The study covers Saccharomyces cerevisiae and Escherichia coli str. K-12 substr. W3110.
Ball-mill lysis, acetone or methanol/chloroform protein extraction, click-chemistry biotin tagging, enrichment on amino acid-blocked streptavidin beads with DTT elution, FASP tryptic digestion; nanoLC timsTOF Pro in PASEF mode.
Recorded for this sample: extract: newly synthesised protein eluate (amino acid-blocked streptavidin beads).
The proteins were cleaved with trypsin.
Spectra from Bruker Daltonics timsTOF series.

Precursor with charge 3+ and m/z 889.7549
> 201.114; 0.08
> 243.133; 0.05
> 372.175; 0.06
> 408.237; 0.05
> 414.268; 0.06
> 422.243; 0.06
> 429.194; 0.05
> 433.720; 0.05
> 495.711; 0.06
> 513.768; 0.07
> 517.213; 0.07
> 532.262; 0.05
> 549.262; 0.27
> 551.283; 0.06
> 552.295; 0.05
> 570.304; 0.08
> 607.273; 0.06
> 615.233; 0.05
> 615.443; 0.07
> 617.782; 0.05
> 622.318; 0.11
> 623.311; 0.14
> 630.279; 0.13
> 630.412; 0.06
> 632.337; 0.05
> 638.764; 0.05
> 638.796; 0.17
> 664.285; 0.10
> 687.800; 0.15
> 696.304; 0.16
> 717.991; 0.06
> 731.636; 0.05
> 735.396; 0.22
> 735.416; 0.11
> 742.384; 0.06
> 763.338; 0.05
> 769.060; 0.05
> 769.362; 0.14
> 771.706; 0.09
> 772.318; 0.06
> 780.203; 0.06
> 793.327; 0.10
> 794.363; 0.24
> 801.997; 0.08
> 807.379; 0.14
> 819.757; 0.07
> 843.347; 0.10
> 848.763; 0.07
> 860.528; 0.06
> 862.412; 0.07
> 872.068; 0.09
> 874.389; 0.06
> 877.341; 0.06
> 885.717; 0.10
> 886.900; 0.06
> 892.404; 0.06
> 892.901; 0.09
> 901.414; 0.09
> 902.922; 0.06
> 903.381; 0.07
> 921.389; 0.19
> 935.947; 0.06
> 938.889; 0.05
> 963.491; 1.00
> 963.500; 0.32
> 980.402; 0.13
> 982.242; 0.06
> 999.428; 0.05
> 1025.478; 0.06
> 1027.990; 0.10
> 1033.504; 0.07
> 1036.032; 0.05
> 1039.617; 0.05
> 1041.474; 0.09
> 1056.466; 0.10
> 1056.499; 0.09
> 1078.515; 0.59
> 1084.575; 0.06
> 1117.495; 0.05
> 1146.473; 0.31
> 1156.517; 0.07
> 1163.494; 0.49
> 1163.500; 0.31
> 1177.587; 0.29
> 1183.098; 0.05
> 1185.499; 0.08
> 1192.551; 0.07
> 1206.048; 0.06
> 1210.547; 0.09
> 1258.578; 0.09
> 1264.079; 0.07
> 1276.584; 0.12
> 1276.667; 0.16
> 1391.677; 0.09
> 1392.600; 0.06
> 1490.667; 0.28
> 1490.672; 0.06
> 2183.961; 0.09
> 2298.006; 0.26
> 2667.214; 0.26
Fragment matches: y3 at 422.243 | int. DVVD at 429.194 | y7²⁺ at 433.720 | b5 at 549.262 | y4 at 551.283 | y5 at 622.318 | b6 at 664.285 | y6 at 735.396 | b7 at 793.327 | b8-H2O at 903.381 | b8 at 921.389 | y8 at 963.500 | y9 at 1078.515 | b11-NH3 at 1146.473 | b11 at 1163.494 | y10 at 1177.587 | b12-H2O at 1258.578 | b12 at 1276.584 | y11 at 1276.667 | y12 at 1391.677 | b14 at 1490.672
Proposed sequence: YTQGVDEQGNAIDVVDPMLAEFQK
Posterior probability: 0.99
Chemical formula: C116H179N29O41S; Monoisotopic mass: 2666.2534 Da; Precursor error: -3.9 ppm; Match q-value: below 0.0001; Protein match: D-mannonate oxidoreductase (uxuB, P39160); Residues: 409-432; Residues the ladder does not order: Y1-V5, G9-A11, F22-K24